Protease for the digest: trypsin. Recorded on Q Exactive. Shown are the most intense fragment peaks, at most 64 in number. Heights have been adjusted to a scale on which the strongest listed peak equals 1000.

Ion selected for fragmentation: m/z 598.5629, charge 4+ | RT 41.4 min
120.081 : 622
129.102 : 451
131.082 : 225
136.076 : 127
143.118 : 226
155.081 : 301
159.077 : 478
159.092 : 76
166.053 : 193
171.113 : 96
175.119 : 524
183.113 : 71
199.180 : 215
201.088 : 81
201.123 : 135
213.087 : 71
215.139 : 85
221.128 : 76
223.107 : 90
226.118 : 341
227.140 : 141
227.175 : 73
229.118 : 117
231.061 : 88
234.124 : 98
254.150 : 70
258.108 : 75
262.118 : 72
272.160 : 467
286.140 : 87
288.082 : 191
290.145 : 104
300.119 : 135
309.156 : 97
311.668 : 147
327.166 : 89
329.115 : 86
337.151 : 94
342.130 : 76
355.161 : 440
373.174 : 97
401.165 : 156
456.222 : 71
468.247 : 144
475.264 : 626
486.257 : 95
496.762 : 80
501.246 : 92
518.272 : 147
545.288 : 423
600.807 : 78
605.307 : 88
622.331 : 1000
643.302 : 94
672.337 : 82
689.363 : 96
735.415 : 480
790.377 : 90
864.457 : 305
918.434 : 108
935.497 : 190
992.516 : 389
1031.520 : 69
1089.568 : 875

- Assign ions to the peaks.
  175.119 [y1] | 290.145 [y2] | 475.264 [y4] | 159.092 [y4+++] | 622.331 [y5] | 311.668 [y5++] | 735.415 [y6] | 864.457 [y7] | 935.497 [y8] | 468.247 [y8++] | 992.516 [y9] | 496.762 [y9++] | 1089.568 [y10] | 545.288 [y10++] | 159.077 [b2] | 272.160 [b3] | 605.307 [y5-NH3] | 600.807 [y11-NH3++] | 254.150 [b3-H2O] | 131.082 [a2] | 143.118 [GL-CO internal] | 155.081 [PG internal] | 171.113 [GL internal] | 199.180 [LL-CO internal] | 201.088 [AE internal] | 201.123 [LD-CO internal] | 226.118 [QP internal] | 227.175 [LL internal] | 229.118 [LD internal] | 231.061 [DD internal] | 234.124 [NF-CO internal] | 258.108 [GAE internal] | 262.118 [NF internal] | 286.140 [DGI internal] | 288.082 [DDG internal] | 355.161 [PGAE internal] | 401.165 [LDDG internal] | 518.272 [KNFQ internal] | 120.081 [immonium F]

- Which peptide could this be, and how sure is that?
  TGLLDDGIKNFQPGAEIFGKDR
Conf.: 0.99
Other contenders: none in contention

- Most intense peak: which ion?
  The ion at m/z 622.331 is y5, corresponding to the last 5 residues (FGKDR), charge 1+.

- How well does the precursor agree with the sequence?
  Error in ppm: -0.2 (calculated m/z 598.5630).

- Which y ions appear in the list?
  y1, y2, y4, y5, y6, y7, y8, y9 and y10.

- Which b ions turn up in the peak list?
  b2 and b3.